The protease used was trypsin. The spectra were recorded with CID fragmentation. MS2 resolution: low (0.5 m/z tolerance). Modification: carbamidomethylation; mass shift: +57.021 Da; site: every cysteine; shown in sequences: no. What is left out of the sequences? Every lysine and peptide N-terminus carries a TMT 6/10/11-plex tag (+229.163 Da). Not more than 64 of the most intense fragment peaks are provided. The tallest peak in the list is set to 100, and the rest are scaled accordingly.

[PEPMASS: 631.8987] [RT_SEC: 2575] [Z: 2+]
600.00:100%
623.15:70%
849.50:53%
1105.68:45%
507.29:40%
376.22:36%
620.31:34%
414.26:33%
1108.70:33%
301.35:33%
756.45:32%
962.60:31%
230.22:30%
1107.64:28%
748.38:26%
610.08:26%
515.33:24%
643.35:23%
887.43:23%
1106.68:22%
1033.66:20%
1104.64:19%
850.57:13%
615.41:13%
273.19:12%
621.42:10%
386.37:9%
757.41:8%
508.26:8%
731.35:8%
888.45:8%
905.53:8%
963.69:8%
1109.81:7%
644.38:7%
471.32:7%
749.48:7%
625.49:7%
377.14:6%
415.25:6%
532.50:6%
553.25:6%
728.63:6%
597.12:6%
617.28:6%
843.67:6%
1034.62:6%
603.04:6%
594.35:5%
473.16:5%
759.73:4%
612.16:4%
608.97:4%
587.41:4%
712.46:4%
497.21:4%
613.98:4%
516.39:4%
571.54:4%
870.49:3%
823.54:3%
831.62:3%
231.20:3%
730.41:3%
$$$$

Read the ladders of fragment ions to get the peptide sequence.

Precursor neutral mass is 1261.783 Da (m/z 631.8987, charge state 2+).

y series, read from the C-terminus, starting from water plus a proton (19.018):
y1 376.22: +357.20 = K(+229.16)
y2 507.29: +131.07 = M
y3 620.31: +113.02 = L/I
y4 748.38: +128.07 = Q
y5 849.50: +101.12 = T
y6 962.60: +113.10 = L/I
The gap from the last y ion to the whole peptide (MH+) is 300.19, which corresponds to A with the terminal +229.16

b ladder as read from the N-terminus, with a proton (1.007) as the base:
b1 301.35: +300.34 = A with the terminal +229.16
b2 414.26: +112.91 = L/I
b3 515.33: +101.07 = T
b4 643.35: +128.02 = Q
b5 756.45: +113.10 = L/I
b6 887.43: +130.98 = M
MH+ less water exceeds the last b ion by 357.35, corresponding to K(+229.16)

The match is ALTQLMK (calculated mass 1261.783 Da). The ladders do not distinguish L from I.

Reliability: firm, 99%
What each peak is: 273.19: a1, 301.35: b1, 376.22: y1, 377.14: y1+i, 386.37: a2, 414.26: b2, 415.25: b2+i, 497.21: b3-H2O, 507.29: y2, 508.26: y2+i, 515.33: b3, 516.39: b3+i, 615.41: a4, 620.31: y3, 621.42: y3+i, 623.15: precursor-H2O²⁺, 625.49: b4-H2O, 643.35: b4, 644.38: b4+i, 730.41: y4-H2O, 731.35: y4-NH3, 748.38: y4, 749.48: y4+i, 756.45: b5, 757.41: b5+i, 831.62: y5-H2O, 849.50: y5, 850.57: y5+i, 870.49: b6-NH3, 887.43: b6, 888.45: b6+i, 962.60: y6, 963.69: y6+i